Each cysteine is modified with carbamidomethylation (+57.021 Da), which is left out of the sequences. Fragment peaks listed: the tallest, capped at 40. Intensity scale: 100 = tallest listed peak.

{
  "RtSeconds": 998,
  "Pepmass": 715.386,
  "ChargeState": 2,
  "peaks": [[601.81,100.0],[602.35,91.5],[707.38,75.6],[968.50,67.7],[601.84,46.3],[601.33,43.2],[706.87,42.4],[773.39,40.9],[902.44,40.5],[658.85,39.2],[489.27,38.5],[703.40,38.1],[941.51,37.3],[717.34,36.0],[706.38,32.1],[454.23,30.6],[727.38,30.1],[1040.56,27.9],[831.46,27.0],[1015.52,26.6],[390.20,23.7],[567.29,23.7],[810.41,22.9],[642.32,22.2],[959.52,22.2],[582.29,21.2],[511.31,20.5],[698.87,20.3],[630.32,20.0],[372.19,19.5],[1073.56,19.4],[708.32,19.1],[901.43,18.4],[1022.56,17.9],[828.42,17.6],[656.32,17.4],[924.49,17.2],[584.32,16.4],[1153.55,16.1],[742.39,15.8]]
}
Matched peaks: y3+ +ENK = 390.20 | y4+ +V = 489.27 | y5+ +L = 602.35 | y6+ +T = 703.40 | y7+ +Q = 831.46 | y8+ +Q = 959.52 | y9+ +N = 1073.56 | y10++ +K = 601.33 | y11++ +D = 658.85 | b6+ = 727.38 | b7+ +T = 828.42 | b8+ +L = 941.51 | b9+ +V = 1040.56 | y3-H2O+ = 372.19 | b4-NH3+ = 454.23 | b5-NH3+ = 582.29 | b7-H2O+ = 810.41 | b8-NH3+ = 924.49 | b9-H2O+ = 1022.56 | precursor-H2O++ = 706.38 | precursor-NH3++ = 706.87 | y10++ 13C = 601.84
Proposed peptide: LDKNQQTLVENK (secure)
Calculated monoisotopic mass: 1428.7573 Da
Intensity explained: 54%
Backbone bonds with an ion: 9 of 11
Measured neutral mass: 1428.757 Da
Specificity: one end was not made by the enzyme
Order not shown by the fragments: E10-K12

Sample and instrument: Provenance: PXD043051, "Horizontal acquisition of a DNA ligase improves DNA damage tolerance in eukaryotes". The specimen is from Adineta vaga. Recorded for this sample: material: whole animal soluble protein extract. Digestion of the proteins employed trypsin. Acquisition was done on timsTOF Pro.